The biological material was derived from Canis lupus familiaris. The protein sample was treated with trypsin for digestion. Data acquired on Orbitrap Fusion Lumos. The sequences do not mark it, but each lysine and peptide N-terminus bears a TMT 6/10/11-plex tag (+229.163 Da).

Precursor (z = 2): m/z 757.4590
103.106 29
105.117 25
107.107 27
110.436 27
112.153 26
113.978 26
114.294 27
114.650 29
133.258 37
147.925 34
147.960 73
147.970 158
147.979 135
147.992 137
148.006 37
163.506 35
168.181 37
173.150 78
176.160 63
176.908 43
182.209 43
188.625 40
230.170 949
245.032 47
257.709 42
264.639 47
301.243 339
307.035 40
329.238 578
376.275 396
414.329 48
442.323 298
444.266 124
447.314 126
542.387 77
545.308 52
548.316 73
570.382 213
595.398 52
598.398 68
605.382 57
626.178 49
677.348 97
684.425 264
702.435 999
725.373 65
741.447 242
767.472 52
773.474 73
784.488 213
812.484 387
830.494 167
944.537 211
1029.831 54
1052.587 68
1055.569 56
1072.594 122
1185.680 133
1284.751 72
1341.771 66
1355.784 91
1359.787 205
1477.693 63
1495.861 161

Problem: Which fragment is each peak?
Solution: 702.435 -> y5, 230.170 -> cleaved tag, 329.238 -> b1, 376.275 -> y1, 812.484 -> b6, 301.243 -> a1, 442.323 -> b2, 684.425 -> b4, 741.447 -> b5, 570.382 -> b3, 784.488 -> a6, 944.537 -> y8, 830.494 -> y7, 1185.680 -> y10, 447.314 -> y2, 1072.594 -> y9, 542.387 -> a3, 773.474 -> y6, 605.382 -> y4, 1055.569 -> y9-NH3, 414.329 -> a2

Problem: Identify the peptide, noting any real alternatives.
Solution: VLQNGAPGTAK, probability 99%

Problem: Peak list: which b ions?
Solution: b1, b2, b3, b4, b5 and b6.